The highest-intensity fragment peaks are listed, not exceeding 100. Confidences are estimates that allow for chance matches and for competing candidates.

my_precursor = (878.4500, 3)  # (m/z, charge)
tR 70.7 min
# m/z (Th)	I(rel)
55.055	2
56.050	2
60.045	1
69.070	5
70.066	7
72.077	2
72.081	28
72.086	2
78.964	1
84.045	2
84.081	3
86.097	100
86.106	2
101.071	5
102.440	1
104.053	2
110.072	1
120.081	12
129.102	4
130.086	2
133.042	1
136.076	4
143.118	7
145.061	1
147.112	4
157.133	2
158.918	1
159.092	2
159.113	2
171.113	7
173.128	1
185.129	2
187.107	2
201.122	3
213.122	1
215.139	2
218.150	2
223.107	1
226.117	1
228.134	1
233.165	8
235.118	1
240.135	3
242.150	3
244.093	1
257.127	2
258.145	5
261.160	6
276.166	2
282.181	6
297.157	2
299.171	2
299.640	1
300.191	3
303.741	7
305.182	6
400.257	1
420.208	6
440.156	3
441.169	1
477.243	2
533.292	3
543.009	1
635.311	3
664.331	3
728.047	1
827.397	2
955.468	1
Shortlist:
#1 IFADPHEIASVAGISGIQYMLDSAK - 90%
Mods: none; Formula: C118H185N29O37S; Monoisotopic mass: 2632.3207 Da; Error: +2.8 ppm; Observed mass: 2632.328 Da; Order not fixed by the main ion series: I1-F2, A3-Q18
Labelled peaks:
m/z 86.097: imm(L/I)
m/z 72.081: imm(V)
m/z 120.081: imm(F)
m/z 233.165: a2
m/z 70.066: imm(P)
m/z 143.118: internal VA-CO
m/z 171.113: internal VA
m/z 261.160: b2
m/z 305.182: y3
m/z 420.208: y4
m/z 258.145: y5-H2O^2
m/z 101.071: imm(Q)
m/z 147.112: y1
m/z 136.076: imm(Y)
m/z 129.102: y1-H2O
m/z 533.292: y5
m/z 664.331: y6
m/z 84.081: imm(K-NH3)
m/z 201.122: y2-NH3
m/z 242.150: internal IQ
m/z 635.311: internal PHEIAS
m/z 84.045: imm(E-H2O)
m/z 130.086: y1-NH3
m/z 299.171: internal GIQ
m/z 477.243: internal PHEI
m/z 159.113: internal SV-CO
m/z 185.129: internal IA
m/z 218.150: y2
m/z 104.053: imm(M)
m/z 827.397: y7
m/z 157.133: internal IA-CO
m/z 187.107: internal SV
m/z 235.118: internal PH
m/z 110.072: imm(H)
m/z 60.045: imm(S)
m/z 228.134: internal VAG
m/z 145.061: internal SG

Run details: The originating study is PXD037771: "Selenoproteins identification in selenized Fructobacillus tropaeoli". Source organism: Fructobacillus tropaeoli. Sample conditions: strain: CRL 2034; material: cell-free extract; medium: MRSf; time: 24 h growth; extract: size-exclusion chromatography selenium peak fraction, trypsin digest. enzyme=trypsin. How were the spectra acquired? On Q Exactive HF, using HCD.